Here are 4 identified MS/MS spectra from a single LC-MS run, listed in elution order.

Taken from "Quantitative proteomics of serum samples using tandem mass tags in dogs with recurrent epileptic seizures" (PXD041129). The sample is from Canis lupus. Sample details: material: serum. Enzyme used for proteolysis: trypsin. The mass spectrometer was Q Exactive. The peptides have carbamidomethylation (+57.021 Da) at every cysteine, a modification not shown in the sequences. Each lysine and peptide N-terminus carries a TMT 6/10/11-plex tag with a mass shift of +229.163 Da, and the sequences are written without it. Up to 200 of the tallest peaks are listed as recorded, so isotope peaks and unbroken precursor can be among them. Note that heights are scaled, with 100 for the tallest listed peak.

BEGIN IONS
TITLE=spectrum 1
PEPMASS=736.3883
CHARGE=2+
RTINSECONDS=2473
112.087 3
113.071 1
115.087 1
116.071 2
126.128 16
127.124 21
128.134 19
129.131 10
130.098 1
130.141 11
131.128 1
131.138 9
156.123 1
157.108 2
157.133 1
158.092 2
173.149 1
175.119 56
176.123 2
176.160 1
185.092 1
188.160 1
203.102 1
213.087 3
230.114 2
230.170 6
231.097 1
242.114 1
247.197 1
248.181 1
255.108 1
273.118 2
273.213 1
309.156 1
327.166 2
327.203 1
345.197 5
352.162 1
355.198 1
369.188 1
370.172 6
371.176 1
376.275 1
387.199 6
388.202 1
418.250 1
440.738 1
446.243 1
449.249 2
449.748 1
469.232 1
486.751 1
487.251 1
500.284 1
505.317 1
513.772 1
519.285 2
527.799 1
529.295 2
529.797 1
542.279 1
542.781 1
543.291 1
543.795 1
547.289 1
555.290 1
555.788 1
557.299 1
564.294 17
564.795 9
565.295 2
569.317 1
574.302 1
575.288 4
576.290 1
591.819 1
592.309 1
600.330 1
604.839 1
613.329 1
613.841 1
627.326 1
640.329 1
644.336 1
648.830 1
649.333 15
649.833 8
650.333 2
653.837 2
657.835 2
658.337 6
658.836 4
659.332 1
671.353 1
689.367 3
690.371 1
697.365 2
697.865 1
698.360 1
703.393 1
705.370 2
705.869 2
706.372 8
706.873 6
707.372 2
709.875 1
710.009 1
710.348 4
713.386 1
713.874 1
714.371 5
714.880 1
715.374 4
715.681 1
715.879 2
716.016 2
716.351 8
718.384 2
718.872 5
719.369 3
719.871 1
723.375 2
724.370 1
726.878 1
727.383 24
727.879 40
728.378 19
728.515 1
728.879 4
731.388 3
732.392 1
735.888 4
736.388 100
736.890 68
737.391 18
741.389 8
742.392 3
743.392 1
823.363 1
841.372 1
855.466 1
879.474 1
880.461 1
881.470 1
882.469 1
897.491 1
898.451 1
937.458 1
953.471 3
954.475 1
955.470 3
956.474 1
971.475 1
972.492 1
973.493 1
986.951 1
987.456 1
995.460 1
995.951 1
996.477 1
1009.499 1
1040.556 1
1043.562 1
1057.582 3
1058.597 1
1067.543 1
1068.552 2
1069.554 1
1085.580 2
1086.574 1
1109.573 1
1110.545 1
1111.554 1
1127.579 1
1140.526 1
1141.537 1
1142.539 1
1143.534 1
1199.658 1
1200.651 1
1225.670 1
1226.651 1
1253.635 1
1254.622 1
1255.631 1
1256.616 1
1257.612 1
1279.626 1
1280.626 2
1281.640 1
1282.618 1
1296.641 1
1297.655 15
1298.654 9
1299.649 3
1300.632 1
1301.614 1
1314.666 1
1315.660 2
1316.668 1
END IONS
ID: DTERPSGIPDR
Assignment confidence: 99%
Peak annotations: immonium R-NH3 at 112.087, tag reporter at 126.128, tag reporter at 127.124, tag reporter at 128.134, tag reporter at 129.131, tag reporter at 130.141, tag reporter at 131.138, y1-H2O at 157.108, y1-NH3 at 158.092, y1 at 175.119, y1 isotope at 176.123, internal PS at 185.092, internal TE-CO at 203.102, internal PD at 213.087, whole tag at 230.170, internal TE at 231.097, internal PSG at 242.114, y2-NH3 at 273.118, b1 at 345.197, internal PSGI at 355.198, y3-H2O at 369.188, y3-NH3 at 370.172, y3-NH3 isotope at 371.176, y3 at 387.199, y3 isotope at 388.202, a2 at 418.250, y8-NH3++ at 440.738, b2 at 446.243, y8++ at 449.249, y8++ isotope at 449.748, b7++ at 486.751, b7++ isotope at 487.251, y4 at 500.284, y9++ at 513.772, b8++ at 543.291, b8++ isotope at 543.795, a3 at 547.289, y10-H2O++ at 555.290, y10-H2O++ isotope at 555.788, y5 at 557.299, y10++ at 564.294, y10++ isotope at 564.795, y10++ 2nd isotope at 565.295, b3 at 575.288, b3 isotope at 576.290, b9++ at 591.819, b10-H2O++ at 640.329, y6 at 644.336, b10++ at 649.333, b10++ isotope at 649.833, b10++ 2nd isotope at 650.333, a4 at 703.393, y7-H2O at 723.375, parent-H2O++ at 727.383, parent-NH3++ at 727.879, parent-NH3++ isotope at 728.378, parent-NH3++ 2nd isotope at 728.879, b4 at 731.388, b4 isotope at 732.392, parent++ at 736.388, parent++ isotope at 736.890, parent++ 2nd isotope at 737.391, y7 at 741.389, y7 isotope at 742.392, y7 2nd isotope at 743.392, y8-H2O at 879.474, y8-NH3 at 880.461, y8-NH3 isotope at 881.470, y8-NH3 2nd isotope at 882.469, y8 at 897.491, b6-NH3 at 898.451, b7-NH3 at 955.470, b7-NH3 isotope at 956.474, b7 at 972.492, b7 isotope at 973.493, y9-NH3 at 1009.499, a8 at 1057.582, b8-NH3 at 1068.552, b8-NH3 isotope at 1069.554, b8 at 1085.580, b8 isotope at 1086.574, y10-H2O at 1109.573, y10-NH3 at 1110.545, y10-NH3 isotope at 1111.554, y10 at 1127.579, b10-NH3 at 1280.626, b10-NH3 isotope at 1281.640, b10 at 1297.655, b10 isotope at 1298.654, b10 2nd isotope at 1299.649

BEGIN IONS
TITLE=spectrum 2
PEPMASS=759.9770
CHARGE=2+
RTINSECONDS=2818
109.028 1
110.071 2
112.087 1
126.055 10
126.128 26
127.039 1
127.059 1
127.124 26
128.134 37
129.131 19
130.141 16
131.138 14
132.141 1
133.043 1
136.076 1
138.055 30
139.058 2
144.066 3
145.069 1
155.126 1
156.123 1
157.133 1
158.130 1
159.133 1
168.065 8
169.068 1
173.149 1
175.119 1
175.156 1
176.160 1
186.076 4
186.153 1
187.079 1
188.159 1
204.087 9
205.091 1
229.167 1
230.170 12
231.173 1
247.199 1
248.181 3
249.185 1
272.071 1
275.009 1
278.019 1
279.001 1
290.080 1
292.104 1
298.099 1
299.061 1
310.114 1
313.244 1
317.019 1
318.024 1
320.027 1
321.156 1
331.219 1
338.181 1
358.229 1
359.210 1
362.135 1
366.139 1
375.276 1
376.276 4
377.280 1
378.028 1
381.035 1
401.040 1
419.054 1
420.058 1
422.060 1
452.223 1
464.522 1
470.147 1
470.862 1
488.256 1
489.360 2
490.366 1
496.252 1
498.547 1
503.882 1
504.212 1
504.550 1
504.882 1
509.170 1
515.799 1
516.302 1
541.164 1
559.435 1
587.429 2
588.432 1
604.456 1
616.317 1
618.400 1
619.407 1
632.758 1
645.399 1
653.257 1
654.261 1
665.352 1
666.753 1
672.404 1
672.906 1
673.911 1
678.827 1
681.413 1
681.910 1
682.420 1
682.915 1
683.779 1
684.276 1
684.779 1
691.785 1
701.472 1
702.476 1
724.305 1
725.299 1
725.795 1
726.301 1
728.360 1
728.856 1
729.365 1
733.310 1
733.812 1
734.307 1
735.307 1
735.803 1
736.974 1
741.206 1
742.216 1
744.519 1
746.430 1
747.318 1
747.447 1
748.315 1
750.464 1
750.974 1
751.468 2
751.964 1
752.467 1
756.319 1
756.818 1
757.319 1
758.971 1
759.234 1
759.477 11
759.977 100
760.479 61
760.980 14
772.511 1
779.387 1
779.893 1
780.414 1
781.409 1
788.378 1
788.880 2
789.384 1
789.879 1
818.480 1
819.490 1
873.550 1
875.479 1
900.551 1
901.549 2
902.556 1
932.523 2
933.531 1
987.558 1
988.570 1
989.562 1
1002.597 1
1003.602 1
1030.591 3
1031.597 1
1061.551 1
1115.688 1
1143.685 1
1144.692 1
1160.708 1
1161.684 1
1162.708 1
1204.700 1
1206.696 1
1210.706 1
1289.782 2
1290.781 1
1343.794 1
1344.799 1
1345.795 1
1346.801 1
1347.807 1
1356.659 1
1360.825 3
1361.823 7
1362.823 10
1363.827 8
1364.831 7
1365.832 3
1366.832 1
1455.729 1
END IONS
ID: KNAEELK
Assignment confidence: 99%
Peak annotations: tag reporter at 126.128, tag reporter at 127.124, tag reporter at 128.134, tag reporter at 129.131, tag reporter at 130.141, tag reporter at 131.138, tag reporter isotope at 132.141, whole tag at 230.170, whole tag isotope at 231.173, y1 at 376.276, y1 isotope at 377.280, y2 at 489.360, y2 isotope at 490.366, b5++ at 515.799, b5++ isotope at 516.302, a1 at 559.435, b1 at 587.429, b1 isotope at 588.432, y3 at 618.400, y3 isotope at 619.407, b2 at 701.472, b2 isotope at 702.476, a3 at 744.519, y4 at 747.447, parent-H2O++ at 750.974, parent-NH3++ at 751.468, parent-NH3++ isotope at 751.964, parent-NH3++ 2nd isotope at 752.467, parent++ at 759.977, parent++ isotope at 760.479, parent++ 2nd isotope at 760.980, b3 at 772.511, y5 at 818.480, y5 isotope at 819.490, a4 at 873.550, b4 at 901.549, b4 isotope at 902.556, y6 at 932.523, y6 isotope at 933.531, a5 at 1002.597, a5 isotope at 1003.602, b5 at 1030.591, b5 isotope at 1031.597, a6 at 1115.688, b6 at 1143.685, b6 isotope at 1144.692

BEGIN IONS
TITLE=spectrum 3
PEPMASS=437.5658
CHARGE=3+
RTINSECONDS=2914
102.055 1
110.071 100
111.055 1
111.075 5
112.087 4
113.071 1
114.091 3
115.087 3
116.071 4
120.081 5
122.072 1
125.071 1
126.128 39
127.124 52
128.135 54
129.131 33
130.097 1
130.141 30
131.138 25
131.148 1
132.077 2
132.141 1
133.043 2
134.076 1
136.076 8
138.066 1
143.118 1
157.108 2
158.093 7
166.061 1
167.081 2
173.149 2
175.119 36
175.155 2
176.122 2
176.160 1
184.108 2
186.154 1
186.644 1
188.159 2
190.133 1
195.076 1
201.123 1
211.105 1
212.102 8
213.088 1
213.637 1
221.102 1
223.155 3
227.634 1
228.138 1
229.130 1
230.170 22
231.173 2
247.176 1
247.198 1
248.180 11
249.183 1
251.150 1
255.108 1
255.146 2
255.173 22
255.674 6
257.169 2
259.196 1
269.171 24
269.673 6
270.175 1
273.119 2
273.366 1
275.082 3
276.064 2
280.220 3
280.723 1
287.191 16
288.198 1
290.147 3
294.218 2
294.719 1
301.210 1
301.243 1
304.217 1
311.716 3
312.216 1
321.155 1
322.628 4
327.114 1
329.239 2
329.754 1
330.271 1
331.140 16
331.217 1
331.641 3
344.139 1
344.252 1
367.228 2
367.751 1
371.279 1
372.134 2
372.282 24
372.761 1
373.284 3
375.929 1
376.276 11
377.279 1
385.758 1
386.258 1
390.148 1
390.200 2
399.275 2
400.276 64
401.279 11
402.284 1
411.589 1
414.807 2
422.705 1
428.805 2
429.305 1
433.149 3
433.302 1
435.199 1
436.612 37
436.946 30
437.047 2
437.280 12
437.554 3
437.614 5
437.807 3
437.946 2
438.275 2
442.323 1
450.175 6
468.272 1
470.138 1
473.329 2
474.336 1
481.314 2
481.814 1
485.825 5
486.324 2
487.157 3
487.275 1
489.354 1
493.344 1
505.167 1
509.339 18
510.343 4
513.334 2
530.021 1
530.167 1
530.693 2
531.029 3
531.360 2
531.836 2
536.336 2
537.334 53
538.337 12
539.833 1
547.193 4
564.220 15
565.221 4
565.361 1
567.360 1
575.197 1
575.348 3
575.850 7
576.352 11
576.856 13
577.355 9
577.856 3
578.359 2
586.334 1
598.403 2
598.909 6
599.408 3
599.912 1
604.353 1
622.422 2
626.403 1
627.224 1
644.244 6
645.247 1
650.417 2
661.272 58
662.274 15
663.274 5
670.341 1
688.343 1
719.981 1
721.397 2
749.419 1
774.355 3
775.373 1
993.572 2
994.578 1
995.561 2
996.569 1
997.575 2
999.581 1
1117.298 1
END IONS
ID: GIHIPNCDR
Assignment confidence: 99%
Peak annotations: immonium H at 110.071, immonium H isotope at 111.075, immonium R-NH3 at 112.087, tag reporter at 126.128, tag reporter at 127.124, tag reporter at 128.135, tag reporter at 129.131, tag reporter at 130.141, tag reporter at 131.138, tag reporter at 131.148, tag reporter isotope at 132.141, immonium C(cam) at 133.043, y1-H2O at 157.108, y1-NH3 at 158.093, y1 at 175.119, y1 isotope at 176.122, internal PN-CO at 184.108, internal PN at 212.102, internal IH-CO at 223.155, whole tag at 230.170, whole tag isotope at 231.173, internal IH at 251.150, a1 at 259.196, b3++ at 269.171, b3++ isotope at 269.673, b3++ 2nd isotope at 270.175, y2-NH3 at 273.119, internal NC at 275.082, internal CD at 276.064, b1 at 287.191, b1 isotope at 288.198, y2 at 290.147, y5-NH3++ at 322.628, y5++ at 331.140, y5++ isotope at 331.641, internal PNC at 372.134, a2 at 372.282, a2 isotope at 373.284, b2 at 400.276, b2 isotope at 401.279, b2 2nd isotope at 402.284, y3-NH3 at 433.149, y3 at 450.175, internal PNCD at 487.157, a3 at 509.339, a3 isotope at 510.343, b3 at 537.334, b3 isotope at 538.337, y4-NH3 at 547.193, y4 at 564.220, y4 isotope at 565.221, a4 at 622.422, y5-NH3 at 644.244, y5-NH3 isotope at 645.247, b4 at 650.417, y5 at 661.272, y5 isotope at 662.274, y5 2nd isotope at 663.274, y6 at 774.355

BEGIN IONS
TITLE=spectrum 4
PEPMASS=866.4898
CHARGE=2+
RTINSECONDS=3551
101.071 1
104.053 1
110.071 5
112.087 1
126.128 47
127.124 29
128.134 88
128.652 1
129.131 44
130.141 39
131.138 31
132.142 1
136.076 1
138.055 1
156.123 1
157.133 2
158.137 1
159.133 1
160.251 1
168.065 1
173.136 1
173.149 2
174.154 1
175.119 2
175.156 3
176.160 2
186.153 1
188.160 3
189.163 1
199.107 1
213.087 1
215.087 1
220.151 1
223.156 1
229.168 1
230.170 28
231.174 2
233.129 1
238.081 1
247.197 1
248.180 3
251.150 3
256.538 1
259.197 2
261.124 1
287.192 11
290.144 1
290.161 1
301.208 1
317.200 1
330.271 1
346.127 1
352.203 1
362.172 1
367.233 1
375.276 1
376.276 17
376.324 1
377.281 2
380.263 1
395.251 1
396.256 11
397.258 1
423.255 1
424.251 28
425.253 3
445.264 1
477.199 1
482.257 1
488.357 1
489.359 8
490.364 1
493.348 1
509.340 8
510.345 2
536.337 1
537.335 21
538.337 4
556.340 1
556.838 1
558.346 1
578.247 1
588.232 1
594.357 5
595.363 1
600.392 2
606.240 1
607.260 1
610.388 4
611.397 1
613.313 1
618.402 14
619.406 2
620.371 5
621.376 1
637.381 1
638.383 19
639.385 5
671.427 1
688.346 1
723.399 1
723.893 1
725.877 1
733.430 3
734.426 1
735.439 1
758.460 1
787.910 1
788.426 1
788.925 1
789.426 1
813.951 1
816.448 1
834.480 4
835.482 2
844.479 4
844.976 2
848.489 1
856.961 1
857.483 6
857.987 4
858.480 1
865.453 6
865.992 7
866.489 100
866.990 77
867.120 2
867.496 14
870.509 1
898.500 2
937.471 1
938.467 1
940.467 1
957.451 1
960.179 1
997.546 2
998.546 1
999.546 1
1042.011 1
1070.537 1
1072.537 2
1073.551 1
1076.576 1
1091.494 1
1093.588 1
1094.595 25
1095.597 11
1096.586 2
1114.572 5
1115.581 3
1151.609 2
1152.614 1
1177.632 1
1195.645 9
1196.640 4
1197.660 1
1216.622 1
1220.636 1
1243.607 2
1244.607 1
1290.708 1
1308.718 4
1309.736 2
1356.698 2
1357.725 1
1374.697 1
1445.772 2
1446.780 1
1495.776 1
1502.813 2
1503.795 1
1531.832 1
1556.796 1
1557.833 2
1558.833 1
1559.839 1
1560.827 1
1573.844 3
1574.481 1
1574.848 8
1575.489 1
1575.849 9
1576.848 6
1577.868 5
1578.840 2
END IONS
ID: GHLTPYTDELK
Assignment confidence: 99%
Peak annotations: immonium H at 110.071, tag reporter at 126.128, tag reporter at 127.124, tag reporter at 128.134, tag reporter at 129.131, tag reporter at 130.141, tag reporter at 131.138, tag reporter isotope at 132.142, immonium Y at 136.076, internal TP at 199.107, internal HL-CO at 223.156, whole tag at 230.170, whole tag isotope at 231.174, internal PY-CO at 233.129, internal HL at 251.150, a1 at 259.197, internal PY at 261.124, b1 at 287.192, internal TDE at 346.127, internal TPY at 362.172, y1 at 376.276, y1 isotope at 377.281, a2 at 396.256, a2 isotope at 397.258, b2 at 424.251, b2 isotope at 425.253, internal PYTD at 477.199, y2 at 489.359, y2 isotope at 490.364, a3 at 509.340, a3 isotope at 510.345, b3 at 537.335, b3 isotope at 538.337, y3-H2O at 600.392, internal PYTDE at 606.240, a4 at 610.388, b9-H2O++ at 613.313, y3 at 618.402, y3 isotope at 619.406, b4-H2O at 620.371, b4-H2O isotope at 621.376, b4 at 638.383, b4 isotope at 639.385, y10++ at 723.399, y4 at 733.430, b5 at 735.439, y5 at 834.480, y5 isotope at 835.482, parent-H2O++ at 857.483, parent-H2O++ isotope at 857.987, parent++ at 866.489, parent++ isotope at 866.990, parent++ 2nd isotope at 867.496, a6 at 870.509, b6 at 898.500, y6 at 997.546, y6 isotope at 998.546, y6 2nd isotope at 999.546, y7-H2O at 1076.576, y7 at 1094.595, y7 isotope at 1095.597, b8 at 1114.572, b8 isotope at 1115.581, y8-H2O at 1177.632, y8 at 1195.645, y8 isotope at 1196.640, b9 at 1243.607, b9 isotope at 1244.607, y9-H2O at 1290.708, y9 at 1308.718, b10 at 1356.698, y10 at 1445.772, y10 isotope at 1446.780